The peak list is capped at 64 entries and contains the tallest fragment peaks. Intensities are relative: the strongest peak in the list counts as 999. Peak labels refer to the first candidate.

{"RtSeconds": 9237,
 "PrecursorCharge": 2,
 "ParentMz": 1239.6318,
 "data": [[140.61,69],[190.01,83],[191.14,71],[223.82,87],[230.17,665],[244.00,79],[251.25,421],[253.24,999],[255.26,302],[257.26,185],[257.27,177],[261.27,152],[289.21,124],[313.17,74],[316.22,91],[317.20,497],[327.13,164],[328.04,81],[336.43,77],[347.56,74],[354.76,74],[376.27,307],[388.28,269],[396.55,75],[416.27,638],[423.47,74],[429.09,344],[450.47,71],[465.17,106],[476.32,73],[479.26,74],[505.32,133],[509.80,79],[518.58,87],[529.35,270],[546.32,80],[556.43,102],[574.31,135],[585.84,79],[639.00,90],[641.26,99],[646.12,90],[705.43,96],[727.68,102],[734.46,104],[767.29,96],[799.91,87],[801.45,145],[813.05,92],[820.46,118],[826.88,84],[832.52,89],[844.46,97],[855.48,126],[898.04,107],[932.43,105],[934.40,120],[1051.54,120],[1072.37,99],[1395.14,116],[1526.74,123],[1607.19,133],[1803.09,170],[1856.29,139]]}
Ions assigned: whole tag = 230.17; a1 = 289.21; b1 = 317.20; int. PND = 327.13; y1 = 376.27; a2 = 388.28; b2 = 416.27; y2 = 505.32; b3 = 529.35; int. PNDWQ = 641.26; y4 = 705.43; y5 = 820.46; b6 = 855.48
Proposed sequence: (+229.16)-SVLPNDWQSSWEDTVEK(+229.16)
ID confidence: very strong
PTMs: a TMT 6/10/11-plex tag on the N-terminus and a TMT 6/10/11-plex tag on K17; Elemental formula: C105[13C]8H170N24[15N]2O36; Precursor mass error: +0.4 ppm; Matched intensity: 34%; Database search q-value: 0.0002; From protein: Apolipoprotein Ea (A0A3Q2CTE1); Location: 29-45; Neutral mass: 2477.249 Da; Residues the ladder does not order: P4-D6, W7-E12, T14-V15

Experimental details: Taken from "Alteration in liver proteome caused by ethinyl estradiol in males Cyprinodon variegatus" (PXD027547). Taxon: Cyprinodon variegatus. Proteins were proteolysed with trypsin. The peptides were measured on LTQ Orbitrap Elite.